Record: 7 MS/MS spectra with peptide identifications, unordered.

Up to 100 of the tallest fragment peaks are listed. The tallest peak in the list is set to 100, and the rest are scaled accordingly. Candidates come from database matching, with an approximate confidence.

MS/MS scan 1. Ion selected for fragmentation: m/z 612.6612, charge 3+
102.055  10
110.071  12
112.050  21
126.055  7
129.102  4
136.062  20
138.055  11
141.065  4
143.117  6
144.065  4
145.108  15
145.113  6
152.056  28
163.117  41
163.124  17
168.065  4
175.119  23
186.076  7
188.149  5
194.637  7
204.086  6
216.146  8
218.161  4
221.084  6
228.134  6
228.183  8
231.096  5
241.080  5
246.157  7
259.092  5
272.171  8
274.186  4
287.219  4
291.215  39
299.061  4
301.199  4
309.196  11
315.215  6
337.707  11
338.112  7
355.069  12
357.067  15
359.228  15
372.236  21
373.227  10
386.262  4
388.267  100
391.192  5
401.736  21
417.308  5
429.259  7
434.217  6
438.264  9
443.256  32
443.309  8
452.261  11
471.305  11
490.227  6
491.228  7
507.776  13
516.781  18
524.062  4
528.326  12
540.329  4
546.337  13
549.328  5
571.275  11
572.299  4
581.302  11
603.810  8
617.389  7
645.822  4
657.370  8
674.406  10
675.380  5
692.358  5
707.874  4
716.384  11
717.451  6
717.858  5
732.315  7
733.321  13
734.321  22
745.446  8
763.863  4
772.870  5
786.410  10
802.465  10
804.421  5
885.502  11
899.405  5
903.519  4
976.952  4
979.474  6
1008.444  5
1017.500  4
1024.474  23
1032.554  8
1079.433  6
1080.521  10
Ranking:
* (itraq4)-K(itraq4)AEGAGTEEEGTPK(itraq4) (0.99)
Matched intensity: 44%
Protein: Brain acid soluble protein 1 (Basp1, Q91XV3)
Measured neutral mass: 1834.962 Da
What each peak is: immonium E = 102.055, intact tag = 145.108, y2^2 = 194.637, int. TE = 231.096, int. EE-18 = 241.080, int. EE = 259.092, y1-17 = 274.186, y1 = 291.215, b3^2 = 309.196, b4^2 = 337.707, b5^2 = 373.227, y2 = 388.267, b6^2 = 401.736, b1 = 417.308, b7-18^2 = 443.256, b7^2 = 452.261, y3-18 = 471.305, b8-18^2 = 507.776, b8^2 = 516.781, y4-18 = 528.326, y4 = 546.337, b9-18^2 = 572.299, b9^2 = 581.302, b3 = 617.389, b10^2 = 645.822, b4 = 674.406, y5 = 675.380, a5 = 717.451, b5 = 745.446, y6-18 = 786.410, b6 = 802.465, y6 = 804.421, b7-18 = 885.502, b7 = 903.519, b8 = 1032.554

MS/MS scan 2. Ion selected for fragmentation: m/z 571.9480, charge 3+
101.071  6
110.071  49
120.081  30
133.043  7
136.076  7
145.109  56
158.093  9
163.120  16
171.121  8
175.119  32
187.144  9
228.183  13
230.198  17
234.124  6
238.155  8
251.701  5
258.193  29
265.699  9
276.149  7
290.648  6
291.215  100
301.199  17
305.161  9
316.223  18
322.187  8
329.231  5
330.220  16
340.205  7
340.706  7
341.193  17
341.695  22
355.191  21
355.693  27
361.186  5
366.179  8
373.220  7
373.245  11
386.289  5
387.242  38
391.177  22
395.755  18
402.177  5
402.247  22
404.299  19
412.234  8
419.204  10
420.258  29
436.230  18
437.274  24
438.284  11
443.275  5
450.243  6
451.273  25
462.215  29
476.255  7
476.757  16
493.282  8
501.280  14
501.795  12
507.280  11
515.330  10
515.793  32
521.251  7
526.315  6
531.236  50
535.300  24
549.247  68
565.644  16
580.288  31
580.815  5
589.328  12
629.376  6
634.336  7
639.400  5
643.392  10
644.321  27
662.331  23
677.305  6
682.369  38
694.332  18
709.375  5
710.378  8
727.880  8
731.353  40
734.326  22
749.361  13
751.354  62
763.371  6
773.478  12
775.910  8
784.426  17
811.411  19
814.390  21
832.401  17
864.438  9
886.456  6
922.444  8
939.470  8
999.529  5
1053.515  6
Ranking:
* (itraq4)-MDASLSTLGNC(cam)EK(itraq4) (0.99)
Matched intensity: 40%
Protein: Dynein axonemal light chain 1 (Dnal1, Q05A62)
Measured neutral mass: 1712.822 Da
What each peak is: immonium C(cam) = 133.043, intact tag = 145.109, b1 = 276.149, y3^2 = 290.648, y1 = 291.215, b2 = 391.177, y2-18 = 402.247, y2 = 420.258, b3 = 462.215, a4 = 521.251, b4-18 = 531.236, b4 = 549.247, y3 = 580.288, a5 = 634.336, b5-18 = 644.321, b5 = 662.331, y4-17 = 677.305, y4 = 694.332, b6-18 = 731.353, y5-17 = 734.326, b6 = 749.361, y5 = 751.354, b7-18 = 832.401, y6 = 864.438

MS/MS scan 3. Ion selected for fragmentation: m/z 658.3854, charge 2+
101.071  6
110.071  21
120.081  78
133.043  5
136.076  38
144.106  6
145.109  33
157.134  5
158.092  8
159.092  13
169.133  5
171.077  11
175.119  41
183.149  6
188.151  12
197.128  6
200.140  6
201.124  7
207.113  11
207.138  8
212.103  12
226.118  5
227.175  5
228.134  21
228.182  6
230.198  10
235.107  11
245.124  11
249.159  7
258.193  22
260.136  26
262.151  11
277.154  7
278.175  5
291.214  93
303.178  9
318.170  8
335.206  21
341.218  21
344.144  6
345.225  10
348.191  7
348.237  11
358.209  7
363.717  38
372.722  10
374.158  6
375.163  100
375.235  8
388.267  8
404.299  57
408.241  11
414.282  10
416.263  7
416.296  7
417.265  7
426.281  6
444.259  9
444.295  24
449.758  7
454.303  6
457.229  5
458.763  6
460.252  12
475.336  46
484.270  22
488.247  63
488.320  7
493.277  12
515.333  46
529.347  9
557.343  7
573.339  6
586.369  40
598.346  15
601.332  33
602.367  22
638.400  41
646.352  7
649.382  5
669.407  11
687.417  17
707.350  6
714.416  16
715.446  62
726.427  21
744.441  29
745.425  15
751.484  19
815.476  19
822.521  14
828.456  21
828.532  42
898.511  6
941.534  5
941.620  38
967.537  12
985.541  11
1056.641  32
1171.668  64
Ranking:
* (itraq4)-DDLILNIISR (0.99)
Matched intensity: 34%
Protein: Transmembrane protein 126A (Tmem126a, Q9D8Y1)
Measured neutral mass: 1314.756 Da
What each peak is: intact tag = 145.109, y1-17 = 158.092, y1 = 175.119, y2-17 = 245.124, b1 = 260.136, y2 = 262.151, int. ILN = 341.218, y3-17 = 358.209, b2 = 375.163, y3 = 375.235, int. LILN = 454.303, a3 = 460.252, b3 = 488.247, y4 = 488.320, a4 = 573.339, b4 = 601.332, y5 = 602.367, p-18^2 = 649.382, b5 = 714.416, y6 = 715.446, b6 = 828.456, y7 = 828.532, b7 = 941.534, y8 = 941.620, y9 = 1056.641

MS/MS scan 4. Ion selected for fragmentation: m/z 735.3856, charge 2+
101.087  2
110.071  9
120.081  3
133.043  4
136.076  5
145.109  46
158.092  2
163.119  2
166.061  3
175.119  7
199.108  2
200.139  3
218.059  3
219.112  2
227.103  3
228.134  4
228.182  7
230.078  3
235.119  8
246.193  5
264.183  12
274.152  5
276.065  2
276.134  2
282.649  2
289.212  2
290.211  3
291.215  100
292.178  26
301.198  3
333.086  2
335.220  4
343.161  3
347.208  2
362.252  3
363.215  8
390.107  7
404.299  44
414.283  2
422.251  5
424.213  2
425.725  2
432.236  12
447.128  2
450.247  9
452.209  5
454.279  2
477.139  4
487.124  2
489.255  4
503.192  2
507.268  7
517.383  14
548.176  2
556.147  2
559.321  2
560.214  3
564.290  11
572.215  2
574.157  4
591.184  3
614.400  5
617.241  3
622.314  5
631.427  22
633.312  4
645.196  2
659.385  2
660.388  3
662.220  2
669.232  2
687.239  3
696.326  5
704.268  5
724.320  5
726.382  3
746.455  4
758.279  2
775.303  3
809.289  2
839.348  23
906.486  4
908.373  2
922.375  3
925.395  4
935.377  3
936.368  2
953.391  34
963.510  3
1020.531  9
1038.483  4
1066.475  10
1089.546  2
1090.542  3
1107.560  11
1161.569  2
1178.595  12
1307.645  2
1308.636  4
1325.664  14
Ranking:
* (itraq4)-FASGGC(cam)DNLIK(itraq4) (0.99)
Matched intensity: 74%
Protein: Protein SEC13 homolog (Sec13, Q9D1M0)
Measured neutral mass: 1468.757 Da
What each peak is: immonium F = 120.081, immonium C(cam) = 133.043, intact tag = 145.109, int. NL-28 = 200.139, int. GC(cam) = 218.059, int. NL = 228.134, int. DN = 230.078, a1 = 264.183, int. C(cam)D = 276.065, y1 = 291.215, b1 = 292.178, int. GC(cam)D = 333.086, a2 = 335.220, int. DNL = 343.161, b2 = 363.215, int. C(cam)DN = 390.107, y2 = 404.299, a3 = 422.251, b3-18 = 432.236, int. GC(cam)DN = 447.128, b3 = 450.247, b4-18 = 489.255, int. C(cam)DNL = 503.192, b4 = 507.268, y3 = 517.383, b5 = 564.290, y4-17 = 614.400, y4 = 631.427, a6 = 696.326, b6 = 724.320, p-18^2 = 726.382, y5 = 746.455, b7 = 839.348, y6 = 906.486, a8 = 925.395, b8-18 = 935.377, b8-17 = 936.368, b8 = 953.391, y7 = 963.510, y8 = 1020.531, a9 = 1038.483, b9 = 1066.475, y9-18 = 1089.546, y9-17 = 1090.542, y9 = 1107.560, y10 = 1178.595

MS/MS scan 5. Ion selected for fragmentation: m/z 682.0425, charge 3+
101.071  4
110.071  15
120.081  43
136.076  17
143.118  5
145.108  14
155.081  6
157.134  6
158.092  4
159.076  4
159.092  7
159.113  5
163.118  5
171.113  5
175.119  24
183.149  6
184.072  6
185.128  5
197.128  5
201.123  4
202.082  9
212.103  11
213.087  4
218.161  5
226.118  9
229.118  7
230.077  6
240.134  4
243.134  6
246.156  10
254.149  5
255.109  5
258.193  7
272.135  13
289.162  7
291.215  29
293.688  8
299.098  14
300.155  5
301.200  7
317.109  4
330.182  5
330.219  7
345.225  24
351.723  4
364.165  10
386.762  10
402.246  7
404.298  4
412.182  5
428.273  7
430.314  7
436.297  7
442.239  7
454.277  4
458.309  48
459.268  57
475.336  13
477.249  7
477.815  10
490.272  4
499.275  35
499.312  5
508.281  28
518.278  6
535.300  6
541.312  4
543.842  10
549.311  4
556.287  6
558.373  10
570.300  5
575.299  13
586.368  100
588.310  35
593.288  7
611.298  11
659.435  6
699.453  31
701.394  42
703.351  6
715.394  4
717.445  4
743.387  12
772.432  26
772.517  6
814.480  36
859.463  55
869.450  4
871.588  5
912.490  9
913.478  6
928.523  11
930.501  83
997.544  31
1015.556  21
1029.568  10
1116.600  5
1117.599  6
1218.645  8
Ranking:
* (itraq4)-TVLQIDNSVASALEGINR (0.99)
Matched intensity: 63%
Protein: Mitochondrial import receptor subunit TOM34 (Tomm34, Q9CYG7)
Measured neutral mass: 2043.106 Da
What each peak is: immonium Q = 101.071, int. VA-28 = 143.118, intact tag = 145.108, int. AL-28 = 157.134, y1-17 = 158.092, int. AS = 159.076, int. VA = 171.113, y1 = 175.119, int. NS-18 = 184.072, int. AL = 185.128, int. ID-28 = 201.123, int. NS = 202.082, a1 = 218.161, int. ID = 229.118, int. DN = 230.077, int. LE = 243.134, b1 = 246.156, y2-17 = 272.135, y2 = 289.162, int. DNS-18 = 299.098, int. LEG = 300.155, int. DNS = 317.109, b2 = 345.225, y3 = 402.246, a3 = 430.314, y4-17 = 442.239, b3 = 458.309, y4 = 459.268, a4 = 558.373, y5-18 = 570.300, b4 = 586.368, y5 = 588.310, b5 = 699.453, y6 = 701.394, y7 = 772.432, b6 = 814.480, y8 = 859.463, y9-18 = 912.490, y9-17 = 913.478, b7 = 928.523, y9 = 930.501, b8-18 = 997.544, b8 = 1015.556, y10 = 1029.568, y11 = 1116.600, y11 M+1 = 1117.599

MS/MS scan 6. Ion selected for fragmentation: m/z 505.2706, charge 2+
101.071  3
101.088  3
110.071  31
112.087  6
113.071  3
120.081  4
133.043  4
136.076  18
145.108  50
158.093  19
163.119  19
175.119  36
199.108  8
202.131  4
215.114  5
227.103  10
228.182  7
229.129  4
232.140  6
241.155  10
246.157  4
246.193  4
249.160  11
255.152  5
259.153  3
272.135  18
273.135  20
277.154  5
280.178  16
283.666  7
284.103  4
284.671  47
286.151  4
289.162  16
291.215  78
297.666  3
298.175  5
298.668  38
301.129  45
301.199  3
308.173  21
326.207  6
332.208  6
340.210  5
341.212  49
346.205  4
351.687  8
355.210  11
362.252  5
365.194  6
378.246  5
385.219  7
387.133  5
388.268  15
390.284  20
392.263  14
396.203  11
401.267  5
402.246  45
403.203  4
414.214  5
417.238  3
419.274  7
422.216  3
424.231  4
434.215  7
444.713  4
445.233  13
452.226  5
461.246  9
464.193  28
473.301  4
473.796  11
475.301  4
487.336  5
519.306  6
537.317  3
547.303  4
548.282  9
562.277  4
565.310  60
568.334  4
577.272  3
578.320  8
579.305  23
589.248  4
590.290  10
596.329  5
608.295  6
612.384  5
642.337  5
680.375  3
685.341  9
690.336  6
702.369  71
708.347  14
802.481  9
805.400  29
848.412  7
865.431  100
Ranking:
* (itraq4)-YHYLGGR (0.99)
Matched intensity: 36%
Protein: NAD(P)H-hydrate epimerase (Naxe, Q8K4Z3)
Measured neutral mass: 1008.527 Da
What each peak is: immonium H = 110.071, immonium R-17 = 112.087, immonium Y = 136.076, intact tag = 145.108, y1-17 = 158.093, y1 = 175.119, y2-17 = 215.114, y2 = 232.140, y3-17 = 272.135, a1 = 280.178, y3 = 289.162, b1 = 308.173, y6^2 = 351.687, y4-17 = 385.219, y4 = 402.246, int. HYL = 414.214, a2 = 417.238, b2 = 445.233, y5-17 = 548.282, y5 = 565.310, b3-18 = 590.290, b3 = 608.295, y6-17 = 685.341, y6 = 702.369

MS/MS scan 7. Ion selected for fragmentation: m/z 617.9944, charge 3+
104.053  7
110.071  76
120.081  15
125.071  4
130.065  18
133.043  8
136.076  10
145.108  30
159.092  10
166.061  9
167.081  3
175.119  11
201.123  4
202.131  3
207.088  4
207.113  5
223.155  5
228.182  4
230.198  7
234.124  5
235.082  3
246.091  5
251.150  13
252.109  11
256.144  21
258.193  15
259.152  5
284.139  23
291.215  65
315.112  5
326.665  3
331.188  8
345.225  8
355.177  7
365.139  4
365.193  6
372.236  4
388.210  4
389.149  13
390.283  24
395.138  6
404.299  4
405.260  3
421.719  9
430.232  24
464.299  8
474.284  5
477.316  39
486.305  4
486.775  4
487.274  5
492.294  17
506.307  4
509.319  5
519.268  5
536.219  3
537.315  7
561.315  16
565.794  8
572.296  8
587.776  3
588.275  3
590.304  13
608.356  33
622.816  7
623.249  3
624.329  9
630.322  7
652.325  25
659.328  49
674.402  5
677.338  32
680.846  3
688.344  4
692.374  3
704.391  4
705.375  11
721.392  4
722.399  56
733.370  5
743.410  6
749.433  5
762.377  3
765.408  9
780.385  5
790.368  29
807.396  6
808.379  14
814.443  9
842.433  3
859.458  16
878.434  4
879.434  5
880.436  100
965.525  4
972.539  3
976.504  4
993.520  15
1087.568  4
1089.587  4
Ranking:
* (itraq4)-ISFC(cam)LDIHNMSVK(itraq4) (0.99)
Matched intensity: 62%
Protein: 26S proteasome non-ATPase regulatory subunit 3 (Psmd3, P14685)
Measured neutral mass: 1850.961 Da
What each peak is: immonium M = 104.053, immonium H = 110.071, immonium F = 120.081, immonium C(cam) = 133.043, intact tag = 145.108, int. IH-28 = 223.155, a1 = 230.198, int. NM = 246.091, int. IH = 251.150, int. HN = 252.109, b1 = 258.193, y1 = 291.215, b2 = 345.225, int. IHN = 365.193, int. C(cam)LD = 389.149, y2 = 390.283, int. SFC(cam) = 395.138, y6-17^2 = 421.719, y6^2 = 430.232, a3 = 464.299, b3-18 = 474.284, y3 = 477.316, y7^2 = 486.775, y7^2 M+1 = 487.274, b3 = 492.294, int. FC(cam)LD = 536.219, b8^2 = 565.794, y4 = 608.356, b9^2 = 622.816, a4 = 624.329, b4 = 652.325, y10^2 = 680.846, y5-18 = 704.391, y5-17 = 705.375, y5 = 722.399, b5 = 765.408, y6-17 = 842.433, y6 = 859.458, b6 = 880.436, a7 = 965.525, y7 = 972.539, b7 = 993.520, y8 = 1087.568

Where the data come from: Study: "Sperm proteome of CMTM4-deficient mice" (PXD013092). Sample from Mus musculus. Sample details: material: sperm; itraq mix: Cmtm4 knockout and wild type. The peptides result from digestion with trypsin. The instrument in this experiment was Q Exactive.